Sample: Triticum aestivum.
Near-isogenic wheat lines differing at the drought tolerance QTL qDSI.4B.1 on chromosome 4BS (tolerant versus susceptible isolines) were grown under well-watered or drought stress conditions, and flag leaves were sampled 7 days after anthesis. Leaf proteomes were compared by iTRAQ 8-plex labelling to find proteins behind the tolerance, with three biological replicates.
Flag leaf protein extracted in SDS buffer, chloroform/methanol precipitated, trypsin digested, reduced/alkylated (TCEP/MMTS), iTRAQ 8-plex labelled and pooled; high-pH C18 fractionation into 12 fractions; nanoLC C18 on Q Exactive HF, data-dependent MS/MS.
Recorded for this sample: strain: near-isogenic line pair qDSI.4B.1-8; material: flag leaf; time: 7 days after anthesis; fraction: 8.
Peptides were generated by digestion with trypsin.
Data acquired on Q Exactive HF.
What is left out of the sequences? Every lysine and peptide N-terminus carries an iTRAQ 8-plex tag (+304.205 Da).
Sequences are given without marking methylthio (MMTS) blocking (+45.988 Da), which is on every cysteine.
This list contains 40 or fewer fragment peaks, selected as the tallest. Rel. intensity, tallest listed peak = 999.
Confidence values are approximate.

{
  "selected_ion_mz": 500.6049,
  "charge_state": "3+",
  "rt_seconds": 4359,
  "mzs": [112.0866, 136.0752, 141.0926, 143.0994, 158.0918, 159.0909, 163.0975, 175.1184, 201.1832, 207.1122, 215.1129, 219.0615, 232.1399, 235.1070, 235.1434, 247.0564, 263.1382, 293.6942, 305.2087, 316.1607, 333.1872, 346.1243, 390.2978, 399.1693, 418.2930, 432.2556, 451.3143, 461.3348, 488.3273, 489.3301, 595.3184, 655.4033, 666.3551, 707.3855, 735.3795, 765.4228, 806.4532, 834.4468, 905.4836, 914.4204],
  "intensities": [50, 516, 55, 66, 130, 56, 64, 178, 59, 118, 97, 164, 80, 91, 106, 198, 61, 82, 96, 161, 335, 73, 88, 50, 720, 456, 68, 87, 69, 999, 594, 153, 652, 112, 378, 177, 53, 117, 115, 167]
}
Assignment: LAPCVAYVTGR
Estimated probability: 99%
Chemical formula: C59[13C]7H110N17[15N]O17S2
Explained intensity: 90%
Measured neutral mass: 1498.793 Da
Residues the ladder does not order: none
Peak assignments:
ion	m/z
immonium R-17	112.0866
immonium Y	136.0752
y1-17	158.0918
y1	175.1184
int. AY-28	207.1122
y2-17	215.1129
int. PC-28	219.0615
y2	232.1399
int. AY	235.1070
int. YV-28	235.1434
int. PC	247.0564
int. YV	263.1382
y3-17	316.1607
y3	333.1872
int. PCV	346.1243
a1	390.2978
b1	418.2930
y4	432.2556
a2	461.3348
b2	489.3301
y5	595.3184
y6	666.3551
a4	707.3855
b4	735.3795
y7	765.4228
a5	806.4532
b5	834.4468
b6	905.4836
y8	914.4204